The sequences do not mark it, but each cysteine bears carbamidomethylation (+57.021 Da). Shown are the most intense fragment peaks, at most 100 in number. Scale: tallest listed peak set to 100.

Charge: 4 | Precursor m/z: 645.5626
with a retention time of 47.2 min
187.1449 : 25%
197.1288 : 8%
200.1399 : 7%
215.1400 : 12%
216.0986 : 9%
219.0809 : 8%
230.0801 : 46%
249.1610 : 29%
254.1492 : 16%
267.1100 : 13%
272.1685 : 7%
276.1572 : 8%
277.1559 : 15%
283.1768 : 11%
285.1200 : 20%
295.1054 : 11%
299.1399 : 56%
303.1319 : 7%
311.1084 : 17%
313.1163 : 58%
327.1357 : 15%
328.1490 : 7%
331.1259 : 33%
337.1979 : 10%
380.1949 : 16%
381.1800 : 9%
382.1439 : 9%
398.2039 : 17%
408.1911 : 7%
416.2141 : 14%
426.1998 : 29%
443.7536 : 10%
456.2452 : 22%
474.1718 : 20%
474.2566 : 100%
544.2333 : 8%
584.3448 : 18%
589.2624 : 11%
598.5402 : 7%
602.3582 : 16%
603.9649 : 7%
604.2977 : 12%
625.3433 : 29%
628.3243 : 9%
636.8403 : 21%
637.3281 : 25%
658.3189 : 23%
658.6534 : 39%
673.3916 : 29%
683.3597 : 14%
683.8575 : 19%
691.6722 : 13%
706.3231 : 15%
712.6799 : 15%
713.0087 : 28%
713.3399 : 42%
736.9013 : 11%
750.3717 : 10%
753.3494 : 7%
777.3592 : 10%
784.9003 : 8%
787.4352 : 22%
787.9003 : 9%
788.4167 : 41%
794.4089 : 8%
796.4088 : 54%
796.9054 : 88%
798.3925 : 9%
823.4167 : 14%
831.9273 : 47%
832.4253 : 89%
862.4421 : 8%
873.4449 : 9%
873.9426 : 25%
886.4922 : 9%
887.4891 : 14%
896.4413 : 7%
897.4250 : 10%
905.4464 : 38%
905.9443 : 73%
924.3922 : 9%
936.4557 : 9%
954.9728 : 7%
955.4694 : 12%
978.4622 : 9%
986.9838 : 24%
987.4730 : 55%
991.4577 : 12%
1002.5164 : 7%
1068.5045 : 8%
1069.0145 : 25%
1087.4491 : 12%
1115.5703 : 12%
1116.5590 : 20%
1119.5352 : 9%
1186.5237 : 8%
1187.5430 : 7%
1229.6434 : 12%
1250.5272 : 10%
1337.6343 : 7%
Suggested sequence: NGGTLYYM[+15.9949]APEHLNDVN[+0.9840]AKPTEK
Match confidence: likely, 80%
Other candidates: N[+0.9840]GGTLYYM[+15.9949]APEHLNDVNAKPTEK, long shot, 15%
The doubt is over which residue is modified.
Peak identities, taking the likeliest candidate: y4 at 474.26, y15^2 at 832.43, y14^2 at 796.91, y16^2 at 905.94, b4-17 at 313.12, internal YY-28 at 299.14, y17^2 at 987.47, internal ND at 230.08, y18^3+i at 713.34, y7 at 788.42, y17^3 at 658.65, b5-17 at 426.20, y6 at 673.39, internal LY-28 at 249.16, y18^3 at 713.01, y18^2 at 1069.01, internal TL-28 at 187.14, y16-64^2 at 873.94, y12^3 at 456.25, internal YYM[+15.9949] at 474.17, y10 at 1116.56, y12^2 at 683.86, y5-18 at 584.34, internal YM[+15.9949] at 311.11, internal EHL at 380.19, y5 at 602.36, internal LY at 277.16, internal YY at 327.14, internal PEHLND at 706.32, y8 at 887.49, y15-18^2 at 823.42, internal EH at 267.11, internal TL at 215.14, y11 at 1229.64, y16^3 at 604.30, y17-64^2 at 955.47, b6-17 at 589.26, y6^2 at 337.20, y16-17^2 at 897.43, y17-18^2 at 978.46, y14-18^2 at 787.90, internal YM[+15.9949]A at 382.14, internal GGT at 216.10, internal TL-18 at 197.13, y2 at 276.16, internal M[+15.9949]A at 219.08, y9 at 1002.52, internal AK at 200.14

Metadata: Source species: Homo sapiens. The digestion used trypsin. Instrument: Orbitrap Fusion (fragmentation by HCD).